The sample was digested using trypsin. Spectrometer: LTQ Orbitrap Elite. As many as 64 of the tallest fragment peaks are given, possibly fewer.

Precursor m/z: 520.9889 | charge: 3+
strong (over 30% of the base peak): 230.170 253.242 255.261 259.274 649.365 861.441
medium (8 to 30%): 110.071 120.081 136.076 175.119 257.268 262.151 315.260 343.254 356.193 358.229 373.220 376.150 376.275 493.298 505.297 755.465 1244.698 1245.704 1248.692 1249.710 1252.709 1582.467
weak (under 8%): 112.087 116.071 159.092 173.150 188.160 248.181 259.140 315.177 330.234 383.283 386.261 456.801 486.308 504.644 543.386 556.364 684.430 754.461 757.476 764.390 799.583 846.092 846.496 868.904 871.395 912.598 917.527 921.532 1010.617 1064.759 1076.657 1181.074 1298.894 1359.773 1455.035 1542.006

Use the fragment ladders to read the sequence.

A neutral mass of 1559.945 Da follows from the precursor at m/z 520.9889 with charge 3+.

y-ion series, C-terminus onward, starting at 19.018 (water plus a proton):
y1 175.119: +156.101 = R
y3 373.220: +198.101 = tentatively P + T, order unknown
y4 486.308: +113.088 = L/I
y5 649.365: +163.057 = Y
y6 764.390: +115.025 = D
y7 861.441: +97.051 = P
From the last y ion to the intact peptide (MH+): 699.51 = tentatively K(+229.16) + L/I, after taking off the terminal +229.16, order unknown

Reading from the N-terminal end, the b series starts at a proton (1.007):
b1 343.254: +342.247 = L/I with the terminal +229.16
b(n) 912.598: +569.344 = a stretch of undetermined residues

From b 343.254, y 861.441 and the neutral mass: 357.26 = K(+229.16)

From these steps alone: [TMT6plex]-LK[TMT6plex]PDYL{198.101}R. L stands for leucine or isoleucine, which have the same mass.

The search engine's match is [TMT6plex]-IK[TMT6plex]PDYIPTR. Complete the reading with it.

- PT: calculated 198.100, observed 198.101
Calculated mass 1559.944 Da; observed 1559.945 Da.

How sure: 0.99
Fragment matches: 175.119: y1, 373.220: y3, 486.308: y4, 649.365: y5, 764.390: y6, 861.441: y7, 343.254: b1, 912.598: b4, 456.801: b4²⁺, 259.140: y2-NH3, 356.193: y3-NH3, 315.260: a1, 376.150: int. PDY, 112.087: immonium R-NH3, 136.076: immonium Y, 230.170: intact tag